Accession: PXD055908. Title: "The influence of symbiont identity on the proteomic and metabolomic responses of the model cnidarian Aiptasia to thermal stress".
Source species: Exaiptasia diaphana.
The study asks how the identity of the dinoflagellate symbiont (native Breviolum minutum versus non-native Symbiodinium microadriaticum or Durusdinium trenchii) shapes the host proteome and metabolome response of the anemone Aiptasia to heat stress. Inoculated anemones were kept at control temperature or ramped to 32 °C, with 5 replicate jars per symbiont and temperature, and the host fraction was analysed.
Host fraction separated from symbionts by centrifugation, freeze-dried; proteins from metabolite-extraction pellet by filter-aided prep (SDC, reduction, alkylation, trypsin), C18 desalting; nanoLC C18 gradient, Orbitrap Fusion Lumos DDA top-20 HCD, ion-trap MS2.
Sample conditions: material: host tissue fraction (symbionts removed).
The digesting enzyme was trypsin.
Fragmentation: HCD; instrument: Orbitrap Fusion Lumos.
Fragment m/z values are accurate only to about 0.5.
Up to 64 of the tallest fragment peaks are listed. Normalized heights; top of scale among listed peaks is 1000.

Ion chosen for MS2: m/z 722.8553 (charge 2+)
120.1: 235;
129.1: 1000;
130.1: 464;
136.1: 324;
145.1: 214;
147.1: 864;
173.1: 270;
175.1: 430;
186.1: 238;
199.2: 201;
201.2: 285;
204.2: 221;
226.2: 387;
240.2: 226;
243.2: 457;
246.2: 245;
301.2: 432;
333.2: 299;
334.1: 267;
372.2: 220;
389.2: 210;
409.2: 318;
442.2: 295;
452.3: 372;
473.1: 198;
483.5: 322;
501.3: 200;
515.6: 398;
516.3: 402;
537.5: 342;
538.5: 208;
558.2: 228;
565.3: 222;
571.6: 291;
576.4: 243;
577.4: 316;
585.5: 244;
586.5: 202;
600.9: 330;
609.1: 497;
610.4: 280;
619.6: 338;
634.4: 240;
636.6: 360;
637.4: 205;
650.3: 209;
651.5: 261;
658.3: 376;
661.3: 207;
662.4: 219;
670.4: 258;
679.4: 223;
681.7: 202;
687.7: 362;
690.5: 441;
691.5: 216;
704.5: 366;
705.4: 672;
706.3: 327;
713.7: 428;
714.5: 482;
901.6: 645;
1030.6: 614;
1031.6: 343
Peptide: ATNQESYNKYVK - 0.99
PTMs: none; Chemical formula: C63H97N17O22; Monoisotopic mass: 1443.6994 Da; Precursor error: -2.3 ppm; Bond coverage: 9 of 11; Observed mass: 1443.696 Da; Residues the ladder does not order: N3-Q4, S6-Y7
Peak annotations: 129.1 = y1-H2O+, 147.1 = y1+, 901.6 = y7+, 1030.6 = y8+, 713.7 = precursor-H2O++, 687.7 = y11++, 1031.6 = y8+ 13C, 537.5 = y4+, 136.1 = imm Y, 409.2 = y3+, 173.1 = b2+, 651.5 = y5+, 246.2 = y2+, 634.4 = y5-NH3+, 145.1 = a2+